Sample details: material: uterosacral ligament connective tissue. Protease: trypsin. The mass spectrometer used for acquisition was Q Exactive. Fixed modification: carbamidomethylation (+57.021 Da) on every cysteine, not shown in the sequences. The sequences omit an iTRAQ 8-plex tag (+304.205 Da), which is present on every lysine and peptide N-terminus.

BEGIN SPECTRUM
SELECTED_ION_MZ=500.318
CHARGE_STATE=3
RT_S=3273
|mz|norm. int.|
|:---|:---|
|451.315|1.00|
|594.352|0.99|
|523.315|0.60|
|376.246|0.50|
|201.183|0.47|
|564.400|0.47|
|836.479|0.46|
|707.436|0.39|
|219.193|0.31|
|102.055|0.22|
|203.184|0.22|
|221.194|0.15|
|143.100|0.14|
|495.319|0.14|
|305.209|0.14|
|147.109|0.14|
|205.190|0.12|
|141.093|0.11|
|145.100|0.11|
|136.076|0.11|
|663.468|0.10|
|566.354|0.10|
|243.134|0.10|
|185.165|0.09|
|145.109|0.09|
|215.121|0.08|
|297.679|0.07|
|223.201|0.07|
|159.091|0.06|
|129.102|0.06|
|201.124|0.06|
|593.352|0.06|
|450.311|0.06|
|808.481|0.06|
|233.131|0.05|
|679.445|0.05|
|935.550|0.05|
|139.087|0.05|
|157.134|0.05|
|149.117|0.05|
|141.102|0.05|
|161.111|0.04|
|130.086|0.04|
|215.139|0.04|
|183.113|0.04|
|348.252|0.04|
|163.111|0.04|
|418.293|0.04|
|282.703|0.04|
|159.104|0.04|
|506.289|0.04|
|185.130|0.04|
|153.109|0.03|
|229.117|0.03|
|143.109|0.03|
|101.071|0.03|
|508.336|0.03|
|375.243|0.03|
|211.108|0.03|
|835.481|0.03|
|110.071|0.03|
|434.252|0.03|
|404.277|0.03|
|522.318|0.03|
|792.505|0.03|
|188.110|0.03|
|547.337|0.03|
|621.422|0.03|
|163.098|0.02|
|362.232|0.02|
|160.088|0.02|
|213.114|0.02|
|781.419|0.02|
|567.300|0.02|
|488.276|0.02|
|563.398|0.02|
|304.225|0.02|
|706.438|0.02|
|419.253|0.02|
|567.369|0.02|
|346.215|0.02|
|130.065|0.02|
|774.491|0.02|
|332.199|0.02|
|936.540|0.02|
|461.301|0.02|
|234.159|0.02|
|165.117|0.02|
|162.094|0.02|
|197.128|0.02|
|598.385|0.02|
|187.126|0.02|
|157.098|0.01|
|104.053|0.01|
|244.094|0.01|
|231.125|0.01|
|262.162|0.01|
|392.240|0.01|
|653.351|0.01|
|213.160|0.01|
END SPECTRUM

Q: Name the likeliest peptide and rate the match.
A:
#1 AFALEVIK - very strong

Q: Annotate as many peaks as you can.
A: 451.315 (y1), 594.352 (b3), 523.315 (b2), 376.246 (b1), 564.400 (y2), 836.479 (b5), 707.436 (b4), 102.055 (imm E), 495.319 (a2), 305.209 (cleaved tag), 663.468 (y3), 566.354 (a3), 243.134 (internal LE), 185.165 (internal VI-CO), 201.124 (internal EV-CO), 808.481 (a5), 679.445 (a4), 935.550 (b6), 215.139 (internal LE-CO), 348.252 (a1), 282.703 (y2^2+), 229.117 (internal EV), 211.108 (internal EV-H2O), 792.505 (y4), 774.491 (y4-H2O), 213.160 (internal VI)

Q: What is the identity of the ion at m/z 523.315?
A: The ion b2 accounts for m/z 523.315: the first 2 residues (AF), charge 1+.

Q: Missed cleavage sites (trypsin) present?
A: There are none.